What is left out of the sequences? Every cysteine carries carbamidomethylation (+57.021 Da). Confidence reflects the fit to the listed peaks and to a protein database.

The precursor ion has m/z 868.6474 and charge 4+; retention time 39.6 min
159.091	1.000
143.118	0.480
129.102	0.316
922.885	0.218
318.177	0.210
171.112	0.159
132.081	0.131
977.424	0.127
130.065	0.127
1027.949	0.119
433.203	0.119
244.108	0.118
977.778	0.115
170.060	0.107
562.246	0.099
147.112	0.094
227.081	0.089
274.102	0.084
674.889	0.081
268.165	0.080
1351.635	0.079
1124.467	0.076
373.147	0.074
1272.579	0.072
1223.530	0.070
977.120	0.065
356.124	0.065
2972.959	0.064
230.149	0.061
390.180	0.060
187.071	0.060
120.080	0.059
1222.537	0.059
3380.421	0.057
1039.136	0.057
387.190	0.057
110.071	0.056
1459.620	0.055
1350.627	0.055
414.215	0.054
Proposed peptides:
1) AVWGESGELVCTKPIPCQPTHFWNDEN[Deamidated]GNK: high
Error: -1.6 ppm; Bonds covered: 13 of 29; Source protein: Acetoacetyl-CoA synthetase (AACS, Q86V21); Taxon: Homo sapiens
Marked peaks:
* 110.07 = H immonium
* 120.08 = F immonium
* 129.10 = y1-H2O
* 143.12 = a2
* 147.11 = y1
* 159.09 = W immonium
* 171.11 = b2
* 187.07 = int GE
* 230.15 = int TK
* 244.11 = int WG
* 274.10 = int GES
* 318.18 = y3
* 387.19 = int SGEL
* 390.18 = int CTK
* 414.22 = b4
* 433.20 = y4
* 562.25 = y5
* 922.89 = y15²⁺
* 977.12 = y25³⁺
* 1027.95 = y17²⁺
* 1039.14 = y27³⁺
* 1124.47 = y9
* 1222.54 = y20²⁺
* 1459.62 = y12

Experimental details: The origin of the sample is Homo sapiens. Ion dissociation was performed by HCD.